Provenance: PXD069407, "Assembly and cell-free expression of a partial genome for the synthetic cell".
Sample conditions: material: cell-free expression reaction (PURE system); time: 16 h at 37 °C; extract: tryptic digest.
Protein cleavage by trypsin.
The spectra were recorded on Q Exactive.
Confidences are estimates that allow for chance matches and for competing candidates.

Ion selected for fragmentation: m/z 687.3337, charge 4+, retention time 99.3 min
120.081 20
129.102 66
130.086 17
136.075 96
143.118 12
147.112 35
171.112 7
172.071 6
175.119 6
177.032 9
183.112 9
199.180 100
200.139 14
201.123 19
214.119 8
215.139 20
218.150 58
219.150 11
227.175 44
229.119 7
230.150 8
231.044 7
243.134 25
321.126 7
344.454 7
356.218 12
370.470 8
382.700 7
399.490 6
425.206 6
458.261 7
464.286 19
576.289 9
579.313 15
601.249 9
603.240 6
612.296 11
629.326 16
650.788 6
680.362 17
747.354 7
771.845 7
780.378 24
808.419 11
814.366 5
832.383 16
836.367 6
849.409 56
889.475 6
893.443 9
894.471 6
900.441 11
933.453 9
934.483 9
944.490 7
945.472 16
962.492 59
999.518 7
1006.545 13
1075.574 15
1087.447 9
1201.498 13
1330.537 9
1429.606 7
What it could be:
- TKIDGNYGIILEVNC(gsh)QTDFVAK (high, 90%)
Modifications: glutathionylation on C15; Theoretical neutral mass: 2745.2990 Da; Error: +2.4 ppm; Intensity explained: 78%; Bonds covered: 14 of 21; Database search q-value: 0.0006; Source protein: Elongation factor Ts (tsf, P0A6P3); Position in protein: 64-85; Residues the ladder does not order: T1-K2, I3-D4, G5-N6, Y7-G8, L11-E12, N14-C15, F19-V20
Matched peaks:
120.081 20 imm. F
129.102 66 y1-H2O
130.086 17 y1-NH3
136.075 96 imm. Y
143.118 12 internal GI-CO
147.112 35 y1
171.112 7 internal GI
172.071 6 internal GN
175.119 6 ?
177.032 9 ?
183.112 9 ?
199.180 100 internal II-CO
200.139 14 y2-H2O
201.123 19 y2-NH3
214.119 8 internal VN
215.139 20 internal LE-CO
218.150 58 y2
219.150 11 ?
227.175 44 internal II
229.119 7 internal ID
230.150 8 b2
231.044 7 ?
243.134 25 internal LE
321.126 7 ?
344.454 7 ?
356.218 12 internal ILE
370.470 8 ?
382.700 7 ?
399.490 6 ?
425.206 6 b8²⁺
458.261 7 b4
464.286 19 y4
576.289 9 ?
579.313 15 y5
601.249 9 ?
603.240 6 ?
612.296 11 b6-NH3
629.326 16 b6
650.788 6 ?
680.362 17 y6
747.354 7 ?
771.845 7 ?
780.378 24 ?
808.419 11 y7
814.366 5 ?
832.383 16 b8-NH3
836.367 6 y12²⁺
849.409 56 b8
889.475 6 ?
893.443 9 ?
894.471 6 ?
900.441 11 ?
933.453 9 ?
934.483 9 ?
944.490 7 b9-H2O
945.472 16 b9-NH3
962.492 59 b9
999.518 7 ?
1006.545 13 ?
1075.574 15 b10
1087.447 9 ?
1201.498 13 ?
1330.537 9 y9
1429.606 7 y10